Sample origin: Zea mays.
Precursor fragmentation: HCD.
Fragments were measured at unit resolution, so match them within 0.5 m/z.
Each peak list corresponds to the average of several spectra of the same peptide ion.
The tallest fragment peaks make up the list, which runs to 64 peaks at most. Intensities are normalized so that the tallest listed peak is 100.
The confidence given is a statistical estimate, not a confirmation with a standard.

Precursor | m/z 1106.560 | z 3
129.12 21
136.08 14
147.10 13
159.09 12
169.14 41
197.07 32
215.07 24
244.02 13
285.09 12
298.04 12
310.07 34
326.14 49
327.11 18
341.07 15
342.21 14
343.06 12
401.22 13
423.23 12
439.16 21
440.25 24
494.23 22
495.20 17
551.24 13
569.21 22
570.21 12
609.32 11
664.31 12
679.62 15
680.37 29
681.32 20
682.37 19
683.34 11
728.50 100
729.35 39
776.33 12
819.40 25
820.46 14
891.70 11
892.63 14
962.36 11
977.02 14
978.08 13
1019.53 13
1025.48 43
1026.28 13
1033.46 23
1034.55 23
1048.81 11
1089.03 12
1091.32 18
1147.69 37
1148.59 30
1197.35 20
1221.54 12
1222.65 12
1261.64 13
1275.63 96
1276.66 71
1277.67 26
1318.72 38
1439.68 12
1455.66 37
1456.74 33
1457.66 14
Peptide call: N[Deamidated]GAPVEINQVLNN[Deamidated]GLLVDPHDQNAIADALYK (90%); N[Deamidated]GAPVEINQ[Deamidated]VLNNGLLVDPHDQNAIADALYK (5%)
Formula: C145H229N39O50 | Theoretical neutral mass: 3316.6576 Da | Cleavages seen: 16 of 30 | Order taken from the database: N1-A3, Q9-V10, L11-N13, G14-D18, P19-H20, D21-I25
Peaks accounted for for the first candidate: y1-18 = 129.12; immonium Y = 136.08; y1 = 147.10; b3 = 244.02; b6^2+ = 285.09; y2 = 310.07; b4 = 341.07; y3 = 423.23; b5 = 440.25; y4 = 494.23; b6-18 = 551.24; b6 = 569.21; y5 = 609.32; b7-18 = 664.31; y6 = 680.37; y13^2+ = 728.50; y7-17 = 776.33; y18^2+ = 977.02; y28^3+ or y19-18^2+ = 1025.48; y21^2+ = 1147.69; y11 = 1221.54; y11 iso1 = 1222.65; y23^2+ = 1261.64; y24^2+ = 1318.72; y13 = 1455.66; y13 iso1 = 1456.74